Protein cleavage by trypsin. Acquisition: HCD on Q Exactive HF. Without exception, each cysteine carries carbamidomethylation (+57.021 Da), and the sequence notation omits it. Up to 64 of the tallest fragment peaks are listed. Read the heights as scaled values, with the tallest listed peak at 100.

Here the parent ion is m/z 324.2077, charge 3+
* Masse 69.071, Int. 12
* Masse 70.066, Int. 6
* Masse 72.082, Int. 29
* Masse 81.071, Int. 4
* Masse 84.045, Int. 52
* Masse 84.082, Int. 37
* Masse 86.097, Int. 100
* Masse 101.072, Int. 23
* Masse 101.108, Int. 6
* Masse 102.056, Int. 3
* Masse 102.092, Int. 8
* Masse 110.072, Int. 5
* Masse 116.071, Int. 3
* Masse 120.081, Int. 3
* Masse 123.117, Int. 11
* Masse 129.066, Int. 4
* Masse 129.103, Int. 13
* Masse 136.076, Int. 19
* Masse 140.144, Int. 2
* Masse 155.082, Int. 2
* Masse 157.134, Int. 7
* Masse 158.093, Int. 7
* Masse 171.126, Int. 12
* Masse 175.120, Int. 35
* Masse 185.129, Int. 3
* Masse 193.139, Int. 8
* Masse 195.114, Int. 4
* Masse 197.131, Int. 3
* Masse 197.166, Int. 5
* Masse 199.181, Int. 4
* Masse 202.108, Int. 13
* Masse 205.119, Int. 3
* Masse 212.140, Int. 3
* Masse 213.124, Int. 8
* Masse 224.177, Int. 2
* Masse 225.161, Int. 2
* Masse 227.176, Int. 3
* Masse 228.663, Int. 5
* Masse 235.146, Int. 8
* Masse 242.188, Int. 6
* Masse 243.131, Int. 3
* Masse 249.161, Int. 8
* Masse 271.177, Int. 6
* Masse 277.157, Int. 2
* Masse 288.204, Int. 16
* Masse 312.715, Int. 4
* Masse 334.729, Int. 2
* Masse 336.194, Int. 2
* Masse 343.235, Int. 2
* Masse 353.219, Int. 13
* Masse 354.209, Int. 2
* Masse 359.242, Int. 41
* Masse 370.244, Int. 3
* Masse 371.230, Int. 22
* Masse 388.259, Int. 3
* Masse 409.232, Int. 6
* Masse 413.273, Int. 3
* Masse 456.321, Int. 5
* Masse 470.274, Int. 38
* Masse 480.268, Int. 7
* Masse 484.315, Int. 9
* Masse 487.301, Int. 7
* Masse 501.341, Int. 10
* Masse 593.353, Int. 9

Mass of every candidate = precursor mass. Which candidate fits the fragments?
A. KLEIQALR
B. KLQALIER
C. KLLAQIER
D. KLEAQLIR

A, namely KLEIQALR.

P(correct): 99%
Peak labels: 86.10 is imm(L/I), 84.05 is imm(E-H2O), 359.24 is y3+, 470.27 is y4-NH3+, 84.08 is imm(K-NH3), 175.12 is y1+, 101.07 is imm(Q), 371.23 is b3+, 288.20 is y2+, 353.22 is b3-H2O+, 484.32 is b4+, 158.09 is y1-NH3+, 487.30 is y4+, 157.13 is AL-CO internal, 242.19 is b2+, 271.18 is y2-NH3+, 101.11 is a1+, 456.32 is a4+, 185.13 is AL internal, 102.06 is imm(E), 225.16 is b2-NH3+, 224.18 is b2-H2O+, 343.24 is a3+